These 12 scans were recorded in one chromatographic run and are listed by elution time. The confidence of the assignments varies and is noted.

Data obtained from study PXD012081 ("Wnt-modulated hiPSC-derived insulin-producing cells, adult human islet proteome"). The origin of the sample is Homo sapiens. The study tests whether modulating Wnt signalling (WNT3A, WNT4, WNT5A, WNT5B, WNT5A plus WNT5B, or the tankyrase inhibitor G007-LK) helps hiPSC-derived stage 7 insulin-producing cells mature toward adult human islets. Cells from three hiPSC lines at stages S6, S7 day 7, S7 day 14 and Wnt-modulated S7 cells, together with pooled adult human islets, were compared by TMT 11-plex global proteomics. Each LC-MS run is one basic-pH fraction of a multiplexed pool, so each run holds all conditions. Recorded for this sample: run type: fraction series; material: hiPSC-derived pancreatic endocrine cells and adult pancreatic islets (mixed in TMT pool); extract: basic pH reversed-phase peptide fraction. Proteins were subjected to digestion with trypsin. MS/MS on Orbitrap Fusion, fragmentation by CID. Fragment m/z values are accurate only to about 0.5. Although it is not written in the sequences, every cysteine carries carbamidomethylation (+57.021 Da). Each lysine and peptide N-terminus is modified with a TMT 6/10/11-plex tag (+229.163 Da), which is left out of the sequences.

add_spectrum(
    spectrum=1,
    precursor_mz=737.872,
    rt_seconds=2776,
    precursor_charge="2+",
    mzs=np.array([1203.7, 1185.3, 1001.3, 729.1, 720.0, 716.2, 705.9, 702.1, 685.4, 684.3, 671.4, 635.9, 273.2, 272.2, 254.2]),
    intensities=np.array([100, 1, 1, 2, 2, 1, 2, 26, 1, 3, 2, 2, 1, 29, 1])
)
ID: YSGSTYLSDPR
Assignment confidence: tentative
Alternative assignments: n/a
Peaks accounted for:
y2: 272.2
b9: 1203.7
y2-H2O: 254.2
prec-H2O^2: 729.1

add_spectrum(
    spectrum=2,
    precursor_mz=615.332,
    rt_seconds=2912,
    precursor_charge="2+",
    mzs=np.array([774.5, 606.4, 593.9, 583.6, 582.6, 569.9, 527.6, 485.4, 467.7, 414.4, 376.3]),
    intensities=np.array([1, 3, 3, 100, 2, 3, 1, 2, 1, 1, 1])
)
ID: ALAPM(ox)YYR
Assignment confidence: fairly confident
Alternative assignments: n/a
Chemical formula: C54[13C]4H89N12[15N]O14S; Source protein: Ras-related protein Rab-22A (RAB22A, Q9UL26); Residues: 69-76; Protein's organism: Homo sapiens; Residues the ladder does not order: A1-R8
Peaks accounted for:
prec-H2O^2: 606.4

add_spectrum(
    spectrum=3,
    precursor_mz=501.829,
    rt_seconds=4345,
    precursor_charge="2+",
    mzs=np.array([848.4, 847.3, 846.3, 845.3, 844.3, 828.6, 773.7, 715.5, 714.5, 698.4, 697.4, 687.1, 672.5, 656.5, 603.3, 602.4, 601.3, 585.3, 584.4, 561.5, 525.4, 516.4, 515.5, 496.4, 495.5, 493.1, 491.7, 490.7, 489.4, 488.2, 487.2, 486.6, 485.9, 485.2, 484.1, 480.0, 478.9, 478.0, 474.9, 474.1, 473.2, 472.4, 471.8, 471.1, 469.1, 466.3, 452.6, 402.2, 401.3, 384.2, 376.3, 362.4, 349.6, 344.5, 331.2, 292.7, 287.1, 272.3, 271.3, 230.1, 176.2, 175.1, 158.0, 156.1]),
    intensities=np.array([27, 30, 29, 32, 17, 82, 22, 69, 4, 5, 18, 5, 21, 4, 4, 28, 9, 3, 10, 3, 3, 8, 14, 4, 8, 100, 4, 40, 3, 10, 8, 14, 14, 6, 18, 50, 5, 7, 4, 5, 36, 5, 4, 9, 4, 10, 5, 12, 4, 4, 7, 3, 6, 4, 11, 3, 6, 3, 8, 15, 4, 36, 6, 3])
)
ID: TAISLLR
Assignment confidence: confident
Alternative assignments: n/a
Chemical formula: C42[13C]4H84N11[15N]O12; Source protein: Plakophilin-2 (PKP2, Q99959); Residues: 748-754; Protein's organism: Homo sapiens; Residues the ladder does not order: none
Peaks accounted for:
y1: 175.1
y3: 401.3
y4: 488.2
y5: 601.3
y6: 672.5
b1: 331.2
b2: 402.2
b3: 515.5
b4: 602.4
b5: 715.5
b6: 828.6
y1-NH3: 158.0
y2-NH3: 271.3
b5-H2O: 697.4
a3: 487.2
b4-H2O or y5-NH3: 584.4
prec-H2O^2: 493.1
y4 13C: 489.4
b4 13C: 603.3
b5-H2O 13C: 698.4

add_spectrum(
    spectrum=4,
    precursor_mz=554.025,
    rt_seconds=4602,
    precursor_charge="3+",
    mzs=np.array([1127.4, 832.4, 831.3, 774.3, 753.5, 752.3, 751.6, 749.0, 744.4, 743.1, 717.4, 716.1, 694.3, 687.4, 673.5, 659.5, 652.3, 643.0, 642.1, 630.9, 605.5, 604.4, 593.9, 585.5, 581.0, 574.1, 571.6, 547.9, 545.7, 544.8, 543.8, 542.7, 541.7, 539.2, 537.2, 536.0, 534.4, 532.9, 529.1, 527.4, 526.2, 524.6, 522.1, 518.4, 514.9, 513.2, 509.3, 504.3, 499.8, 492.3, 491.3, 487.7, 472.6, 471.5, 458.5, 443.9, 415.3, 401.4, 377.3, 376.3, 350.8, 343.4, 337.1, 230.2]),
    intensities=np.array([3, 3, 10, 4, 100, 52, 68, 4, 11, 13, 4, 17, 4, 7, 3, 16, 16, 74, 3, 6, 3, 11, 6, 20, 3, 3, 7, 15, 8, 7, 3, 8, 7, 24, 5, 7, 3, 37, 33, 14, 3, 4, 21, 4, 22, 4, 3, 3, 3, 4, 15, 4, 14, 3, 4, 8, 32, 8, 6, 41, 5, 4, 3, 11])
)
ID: LKEGGLIDK
Assignment confidence: confident
Alternative assignments: n/a
Chemical formula: C67[13C]12H137N14[15N]3O20; Source protein: Histone acetyltransferase KAT2A (KAT2A, Q92830); Residues: 829-837; Protein's organism: Homo sapiens; Residues the ladder does not order: K2-E3
Peaks accounted for:
y1: 376.3
y2: 491.3
y3: 604.4
y4: 717.4
y6: 831.3
y8^2: 659.5
b1: 343.4
b3^2: 415.3
b4^2: 443.9
b5^2: 472.6
b6^2: 529.1
b7^2: 585.5
b8^2: 643.0
y1 13C: 377.3
y2 13C: 492.3
y3 13C: 605.5
y6 13C: 832.4

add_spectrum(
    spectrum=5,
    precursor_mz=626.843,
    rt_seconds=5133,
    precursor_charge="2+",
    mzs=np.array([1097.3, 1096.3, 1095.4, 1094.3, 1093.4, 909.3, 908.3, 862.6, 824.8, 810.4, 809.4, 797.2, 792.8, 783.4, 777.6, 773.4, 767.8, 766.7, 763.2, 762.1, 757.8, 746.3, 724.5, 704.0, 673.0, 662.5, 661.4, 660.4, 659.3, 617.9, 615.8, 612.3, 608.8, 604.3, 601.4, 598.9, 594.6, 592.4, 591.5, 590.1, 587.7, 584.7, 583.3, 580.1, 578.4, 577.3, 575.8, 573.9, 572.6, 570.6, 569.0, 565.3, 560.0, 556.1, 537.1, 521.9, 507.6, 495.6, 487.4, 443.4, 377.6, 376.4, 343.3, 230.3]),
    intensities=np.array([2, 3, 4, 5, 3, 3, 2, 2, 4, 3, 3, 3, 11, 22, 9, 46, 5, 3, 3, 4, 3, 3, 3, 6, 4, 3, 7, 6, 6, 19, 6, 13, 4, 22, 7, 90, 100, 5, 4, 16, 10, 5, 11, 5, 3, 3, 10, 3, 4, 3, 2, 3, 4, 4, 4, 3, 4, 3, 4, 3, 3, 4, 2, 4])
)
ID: NM(ox)TGPMK
Assignment confidence: fairly confident
Alternative assignments: n/a
Chemical formula: C47[13C]8H95N11[15N]2O15S2; Source protein: Histone-lysine N-methyltransferase SETDB1 (SETDB1, Q15047); Residues: 1150-1156; Protein's organism: Homo sapiens; Residues the ladder does not order: N1-T3
Peaks accounted for:
y1: 376.4
y3: 604.3
y4: 661.4
b3: 592.4
b5: 746.3
prec-H2O^2: 617.9
y4 13C: 662.5

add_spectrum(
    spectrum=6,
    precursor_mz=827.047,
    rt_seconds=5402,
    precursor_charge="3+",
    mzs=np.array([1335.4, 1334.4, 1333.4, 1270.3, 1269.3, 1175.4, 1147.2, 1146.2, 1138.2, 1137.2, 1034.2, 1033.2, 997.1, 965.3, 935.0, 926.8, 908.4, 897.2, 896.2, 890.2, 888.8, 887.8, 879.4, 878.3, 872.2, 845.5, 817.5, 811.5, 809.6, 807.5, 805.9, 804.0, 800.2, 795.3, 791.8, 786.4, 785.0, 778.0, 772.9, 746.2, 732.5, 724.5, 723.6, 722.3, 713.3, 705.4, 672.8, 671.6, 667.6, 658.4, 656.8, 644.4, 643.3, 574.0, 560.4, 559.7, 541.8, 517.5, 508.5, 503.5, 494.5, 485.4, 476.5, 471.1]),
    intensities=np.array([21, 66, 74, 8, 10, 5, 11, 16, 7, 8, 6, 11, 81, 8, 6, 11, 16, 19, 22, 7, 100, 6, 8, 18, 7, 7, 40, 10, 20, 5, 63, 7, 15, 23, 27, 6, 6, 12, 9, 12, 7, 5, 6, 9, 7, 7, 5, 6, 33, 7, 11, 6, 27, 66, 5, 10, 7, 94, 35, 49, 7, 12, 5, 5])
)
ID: EM(ox)TDSSHIPVSDMVM(ox)YGYR
Assignment confidence: leaning
Alternative assignments: EM(ox)TDSSHIPVSDM(ox)VMYGYR (doubtful)
The doubt is over which residue is modified.
Peaks accounted for (best match):
y9: 1137.2
y11: 1333.4
y11^2: 667.6
y12^2: 723.6
b4: 722.3
b6: 896.2
b7^2: 517.5
b8: 1146.2
b8^2: 574.0
b10^2: 671.6
b12^2: 772.9
b14^2: 887.8
b6-H2O: 878.3
b7 or y8-NH3: 1033.2
y9 13C: 1138.2
b8 13C: 1147.2
y11 13C: 1334.4

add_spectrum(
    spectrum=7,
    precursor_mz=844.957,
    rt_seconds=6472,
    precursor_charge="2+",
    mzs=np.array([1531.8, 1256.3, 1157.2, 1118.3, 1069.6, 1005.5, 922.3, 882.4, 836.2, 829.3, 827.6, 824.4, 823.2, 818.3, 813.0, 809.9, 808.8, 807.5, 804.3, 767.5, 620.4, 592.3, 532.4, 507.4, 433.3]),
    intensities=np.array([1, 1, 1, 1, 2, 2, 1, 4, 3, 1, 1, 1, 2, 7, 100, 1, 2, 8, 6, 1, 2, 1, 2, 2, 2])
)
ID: NYIM(ox)DFQVGK
Assignment confidence: fairly confident
Alternative assignments: n/a
Chemical formula: C71[13C]8H123N15[15N]2O21S; Source protein: Retinol-binding protein 1 (RBP1, P09455); Residues: 60-69; Protein's organism: Homo sapiens; Residues the ladder does not order: N1-Y2, M4-D5, F6-Q7, G9-K10
Peaks accounted for:
y2: 433.3
y3: 532.4
y5: 807.5
b2: 507.4
b3: 620.4
b5: 882.4
prec-H2O^2: 836.2

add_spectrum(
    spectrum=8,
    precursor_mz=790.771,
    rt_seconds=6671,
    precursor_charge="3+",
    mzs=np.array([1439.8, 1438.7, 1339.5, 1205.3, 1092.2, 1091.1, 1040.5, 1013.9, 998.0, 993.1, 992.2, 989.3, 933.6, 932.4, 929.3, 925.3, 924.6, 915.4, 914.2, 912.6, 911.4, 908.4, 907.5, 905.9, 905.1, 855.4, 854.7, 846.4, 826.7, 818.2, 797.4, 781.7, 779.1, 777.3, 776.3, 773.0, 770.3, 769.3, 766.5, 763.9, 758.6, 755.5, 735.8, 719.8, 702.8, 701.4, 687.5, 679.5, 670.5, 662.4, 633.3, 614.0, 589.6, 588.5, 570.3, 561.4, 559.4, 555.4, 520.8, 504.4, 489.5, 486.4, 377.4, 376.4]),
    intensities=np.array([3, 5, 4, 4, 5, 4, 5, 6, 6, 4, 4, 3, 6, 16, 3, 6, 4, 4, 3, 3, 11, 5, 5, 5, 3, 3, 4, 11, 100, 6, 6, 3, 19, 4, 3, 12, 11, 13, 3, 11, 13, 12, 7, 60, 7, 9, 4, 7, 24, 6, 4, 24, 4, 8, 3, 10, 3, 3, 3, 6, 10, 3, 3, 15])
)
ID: GAGGSPVGVEEGLVNVGTGQK
Assignment confidence: confident
Alternative assignments: n/a
Chemical formula: C96[13C]8H174N26[15N]2O34; Source protein: Retinoic acid-induced protein 1 (RAI1, Q7Z5J4); Residues: 1370-1390; Protein's organism: Homo sapiens; Residues the ladder does not order: G1-S5, P6-V7, G8-V9, E11-G12, N15-V16
Peaks accounted for:
y1: 376.4
y2: 504.4
y3: 561.4
y4: 662.4
y7: 932.4
b5: 559.4
b7: 755.5
b9: 911.4
b10: 1040.5
b10^2: 520.8
b12^2: 614.0
b13^2: 670.5
b14: 1438.7
b14^2: 719.8
b16^2: 826.7
y2-H2O: 486.4
y5-H2O: 701.4
b17-H2O^2 or b17-NH3^2: 846.4
y1 13C: 377.4
b14 13C: 1439.8

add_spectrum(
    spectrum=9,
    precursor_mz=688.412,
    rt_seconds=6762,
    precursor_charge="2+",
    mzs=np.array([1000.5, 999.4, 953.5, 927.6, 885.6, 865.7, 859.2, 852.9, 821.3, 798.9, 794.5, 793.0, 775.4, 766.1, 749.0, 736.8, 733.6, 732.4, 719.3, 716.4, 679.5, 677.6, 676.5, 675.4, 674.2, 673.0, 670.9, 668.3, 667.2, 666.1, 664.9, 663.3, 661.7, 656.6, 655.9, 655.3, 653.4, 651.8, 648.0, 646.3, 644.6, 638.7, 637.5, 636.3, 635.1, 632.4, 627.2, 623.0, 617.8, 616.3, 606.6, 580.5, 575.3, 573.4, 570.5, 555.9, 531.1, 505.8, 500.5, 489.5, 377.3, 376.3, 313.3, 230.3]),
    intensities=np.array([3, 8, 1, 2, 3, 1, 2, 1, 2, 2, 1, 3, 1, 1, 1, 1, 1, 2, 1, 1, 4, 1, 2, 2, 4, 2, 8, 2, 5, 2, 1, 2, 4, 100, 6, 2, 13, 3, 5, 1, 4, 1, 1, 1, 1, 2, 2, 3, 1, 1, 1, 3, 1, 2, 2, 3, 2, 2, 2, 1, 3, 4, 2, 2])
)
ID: M(ox)PGIGWLK
Assignment confidence: fairly confident
Alternative assignments: n/a
Chemical formula: C59[13C]8H108N12[15N]2O14S; Source protein: Caytaxin (ATCAY, Q86WG3); Residues: 244-251; Protein's organism: Homo sapiens; Residues the ladder does not order: P2-I4, G5-L7
Peaks accounted for:
y1: 376.3
y4: 732.4
y7: 999.4
b4: 644.6
y6-NH3: 885.6
prec-H2O^2: 679.5

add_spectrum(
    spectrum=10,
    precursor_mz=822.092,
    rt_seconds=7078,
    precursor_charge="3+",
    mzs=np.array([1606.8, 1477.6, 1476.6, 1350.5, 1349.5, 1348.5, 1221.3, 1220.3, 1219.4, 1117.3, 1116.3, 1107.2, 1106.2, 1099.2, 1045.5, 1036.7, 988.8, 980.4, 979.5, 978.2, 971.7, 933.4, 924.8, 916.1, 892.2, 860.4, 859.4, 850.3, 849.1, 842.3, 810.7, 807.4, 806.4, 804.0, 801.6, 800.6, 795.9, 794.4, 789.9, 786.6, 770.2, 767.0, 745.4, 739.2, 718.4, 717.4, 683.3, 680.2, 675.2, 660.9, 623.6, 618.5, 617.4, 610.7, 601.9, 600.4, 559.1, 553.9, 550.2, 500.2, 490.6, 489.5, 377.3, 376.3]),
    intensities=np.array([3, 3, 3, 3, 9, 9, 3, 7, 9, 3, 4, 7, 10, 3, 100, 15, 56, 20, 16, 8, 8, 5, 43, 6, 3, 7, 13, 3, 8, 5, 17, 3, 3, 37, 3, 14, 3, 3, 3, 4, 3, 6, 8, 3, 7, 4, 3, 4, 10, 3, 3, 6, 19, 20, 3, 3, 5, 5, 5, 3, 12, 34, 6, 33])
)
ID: LCSQMEQLEQENQQLK
Assignment confidence: confident
Alternative assignments: n/a
Chemical formula: C97[13C]8H176N26[15N]2O35S2; Source protein: GRIP1-associated protein 1 (GRIPAP1, Q4V328); Residues: 103-118; Protein's organism: Homo sapiens; Residues the ladder does not order: L1-Q4, M5-E6
Peaks accounted for:
y1: 376.3
y2: 489.5
y3: 617.4
y4: 745.4
y5: 859.4
y7: 1116.3
y8^2: 623.6
b4: 718.4
b6: 978.2
b7: 1106.2
b8: 1219.4
b8^2: 610.7
b9: 1348.5
b9^2: 675.2
b10: 1476.6
b13^2: 924.8
b14^2: 988.8
b15^2: 1045.5
b11-H2O^2: 794.4
b14-H2O^2: 979.5
y1 13C: 377.3
y2 13C: 490.6
y3 13C: 618.5
b7 13C: 1107.2
y7 13C: 1117.3
b8 13C: 1220.3
b9 13C: 1349.5
b10 13C: 1477.6

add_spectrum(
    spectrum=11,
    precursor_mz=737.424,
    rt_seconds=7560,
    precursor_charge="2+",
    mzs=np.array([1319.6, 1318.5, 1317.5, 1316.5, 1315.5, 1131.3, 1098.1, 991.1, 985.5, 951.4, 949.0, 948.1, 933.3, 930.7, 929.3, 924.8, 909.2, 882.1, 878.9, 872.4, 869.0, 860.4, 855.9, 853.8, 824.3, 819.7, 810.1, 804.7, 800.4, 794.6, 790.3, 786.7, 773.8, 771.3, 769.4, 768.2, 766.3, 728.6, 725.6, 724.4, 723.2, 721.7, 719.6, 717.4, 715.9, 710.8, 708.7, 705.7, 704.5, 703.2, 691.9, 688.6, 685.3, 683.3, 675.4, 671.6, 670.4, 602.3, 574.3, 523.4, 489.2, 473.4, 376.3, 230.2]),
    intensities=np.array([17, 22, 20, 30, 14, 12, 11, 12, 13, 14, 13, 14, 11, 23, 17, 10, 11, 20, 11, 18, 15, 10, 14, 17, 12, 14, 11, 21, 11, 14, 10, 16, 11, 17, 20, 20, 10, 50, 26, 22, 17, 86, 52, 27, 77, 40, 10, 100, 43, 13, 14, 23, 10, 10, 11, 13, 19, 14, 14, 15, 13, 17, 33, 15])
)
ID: DSGLTTFFK
Assignment confidence: confident
Alternative assignments: n/a
Chemical formula: C63[13C]8H110N12[15N]2O19; Source protein: UL16-binding protein 3 (ULBP3, Q9BZM4); Residues: 176-184; Protein's organism: Homo sapiens; Residues the ladder does not order: D1-G3
Peaks accounted for:
y1: 376.3
y2: 523.4
y3: 670.4
y4: 771.3
y5: 872.4
y6: 985.5
b3: 489.2
b4: 602.3
b5: 703.2
b7: 951.4
b5-H2O: 685.3
prec-H2O^2: 728.6

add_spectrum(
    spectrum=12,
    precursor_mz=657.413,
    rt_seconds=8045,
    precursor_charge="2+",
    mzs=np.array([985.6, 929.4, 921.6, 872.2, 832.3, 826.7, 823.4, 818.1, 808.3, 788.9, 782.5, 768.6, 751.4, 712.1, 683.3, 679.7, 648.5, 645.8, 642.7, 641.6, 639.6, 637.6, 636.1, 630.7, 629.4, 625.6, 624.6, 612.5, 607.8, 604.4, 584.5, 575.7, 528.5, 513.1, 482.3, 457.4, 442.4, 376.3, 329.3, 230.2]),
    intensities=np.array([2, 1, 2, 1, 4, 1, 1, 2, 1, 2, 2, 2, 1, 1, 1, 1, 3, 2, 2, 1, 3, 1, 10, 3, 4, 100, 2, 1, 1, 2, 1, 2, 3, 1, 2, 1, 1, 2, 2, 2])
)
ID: VLGLAVM(ox)PLR
Assignment confidence: fairly confident
Alternative assignments: n/a
Chemical formula: C57[13C]4H109N14[15N]O14S; Source protein: Protein unc-13 homolog B (UNC13B, O14795); Residues: 1525-1534; Protein's organism: Homo sapiens; Residues the ladder does not order: L2-R10
Peaks accounted for:
y9: 985.6
b3-NH3: 482.3
prec-H2O^2: 648.5